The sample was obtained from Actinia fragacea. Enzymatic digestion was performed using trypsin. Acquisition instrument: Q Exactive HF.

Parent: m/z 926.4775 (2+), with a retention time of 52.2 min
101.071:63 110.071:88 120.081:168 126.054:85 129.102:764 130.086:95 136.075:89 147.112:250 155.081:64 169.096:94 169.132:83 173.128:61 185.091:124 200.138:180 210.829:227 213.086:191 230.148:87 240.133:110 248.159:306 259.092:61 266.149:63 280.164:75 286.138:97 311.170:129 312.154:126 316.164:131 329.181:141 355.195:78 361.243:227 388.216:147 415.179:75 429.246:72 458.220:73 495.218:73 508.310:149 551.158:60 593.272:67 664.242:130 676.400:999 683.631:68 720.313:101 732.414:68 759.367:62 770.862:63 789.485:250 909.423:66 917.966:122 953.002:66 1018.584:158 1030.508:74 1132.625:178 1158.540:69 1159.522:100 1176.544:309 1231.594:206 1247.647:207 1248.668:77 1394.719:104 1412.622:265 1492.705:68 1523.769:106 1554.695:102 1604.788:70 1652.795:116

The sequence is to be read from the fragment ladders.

The precursor sits at m/z 926.4775 with charge 2+, so the neutral mass is 1850.940 Da.

y ladder from the C-terminus, baseline water + proton = 19.018:
y1 147.112: +128.094 = K
y2 248.159: +101.047 = T
y3 361.243: +113.084 = L/I
y4 508.310: +147.067 = F
y6 676.400: +168.090 = a gap that could be A + P
y7 789.485: +113.085 = L/I
y9 1018.584: +229.099 = a gap that could be Q + T
y10 1132.625: +114.041 = N
y11 1247.647: +115.022 = D
y12 1394.719: +147.072 = F
y13 1523.769: +129.050 = E
y14 1652.795: +129.026 = E
From the final y ion to the whole peptide (MH+): 199.15 = an unassigned stretch

b series, reading in from the N-terminus, initial value a proton (1.007):
b2 200.138: +199.131 = a gap that could be A + K
b3 329.181: +129.043 = E
b4 458.220: +129.039 = E
b6 720.313: +262.093 = a gap that could be D + F, or M + M
b(n) 1176.544: +456.231 = an unassigned stretch
b(n) 1604.788: +428.244 = an unassigned stretch
The gap from the last b ion to the whole peptide (MH+, less water) is 229.15, which corresponds to a gap that could be K + T

These singly charged ions give only part of the sequence: [gap 199.131]EEFDN[gap 229.099]L[gap 168.090]FLTK. Each L may be isoleucine.

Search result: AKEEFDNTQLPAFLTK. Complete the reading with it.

199.131: AK, 199.132 by calculation
229.099: TQ, 229.106 by calculation
168.090: PA, 168.090 by calculation
Its calculated mass is 1850.941 Da, and the precursor gives 1850.940.

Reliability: confident
Explained peaks:
ion	m/z
immonium Q	101.071
immonium F	120.081
y1-H2O	129.102
y1-NH3	130.086
y1	147.112
internal PA	169.096
b2	200.138
y2-H2O	230.148
y2	248.159
internal EE	259.092
b3-H2O	311.170
b3-NH3	312.154
internal PAF	316.164
b3	329.181
y3	361.243
internal LPAF	429.246
b4	458.220
y4	508.310
y6	676.400
b6	720.313
y7	789.485
prec-NH3++	917.966
y9	1018.584
y10	1132.625
b10-H2O	1158.540
b10-NH3	1159.522
b10	1176.544
y11	1247.647
y12	1394.719
y13	1523.769
b14	1604.788
y14	1652.795